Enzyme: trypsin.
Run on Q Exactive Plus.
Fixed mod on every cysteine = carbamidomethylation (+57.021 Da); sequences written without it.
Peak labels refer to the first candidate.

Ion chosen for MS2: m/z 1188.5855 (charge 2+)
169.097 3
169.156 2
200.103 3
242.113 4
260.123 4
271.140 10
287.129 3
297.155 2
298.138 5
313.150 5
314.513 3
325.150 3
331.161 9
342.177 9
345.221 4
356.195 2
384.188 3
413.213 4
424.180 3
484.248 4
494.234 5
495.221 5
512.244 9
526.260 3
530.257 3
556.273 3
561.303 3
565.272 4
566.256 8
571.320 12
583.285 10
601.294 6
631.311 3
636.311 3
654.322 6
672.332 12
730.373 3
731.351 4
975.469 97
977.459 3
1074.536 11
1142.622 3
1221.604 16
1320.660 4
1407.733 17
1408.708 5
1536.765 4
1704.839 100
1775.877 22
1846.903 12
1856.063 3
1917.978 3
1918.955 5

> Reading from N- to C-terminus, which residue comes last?
Arginine, i.e. R.

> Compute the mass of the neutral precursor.
2375.156 Da [(m/z − 1.00728) × 2].

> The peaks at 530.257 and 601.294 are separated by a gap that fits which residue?
Measured gap 71.037 versus residue mass 71.037: a match to alanine (A).

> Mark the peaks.
169.097: internal AP; 200.103: internal AQ; 242.113: b3-H2O; 260.123: b3; 271.140: internal AAQ; 298.138: internal PAE; 313.150: b4-H2O; 331.161: b4; 342.177: internal AAQA; 345.221: y3; 512.244: b6-H2O; 530.257: b6; 571.320: y5; 583.285: b7-H2O; 601.294: b7; 631.311: internal PAESVF; 654.322: b8-H2O; 672.332: b8; 731.351: y6; 975.469: y8; 1074.536: y9; 1221.604: y10; 1320.660: y11; 1536.765: y13; 1704.839: y15; 1775.877: y16; 1846.903: y17; 1917.978: y18

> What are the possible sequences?
STAAQAAAPAESVFVPFCPELGR 99%

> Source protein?
Bifunctional dihydrofolate reductase-thymidylate synthase (Q07422), residues 197 to 219; it is shared, with other genes numbering 1.

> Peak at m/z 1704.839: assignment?
The peak at m/z 1704.839 is the ion y15, which here means the last 15 residues (PAESVFVPFCPELGR), charge 1+.

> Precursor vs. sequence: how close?
The calculated m/z equals 1188.5863; accordingly, the error equals -0.6 ppm.

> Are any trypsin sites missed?
No site was missed.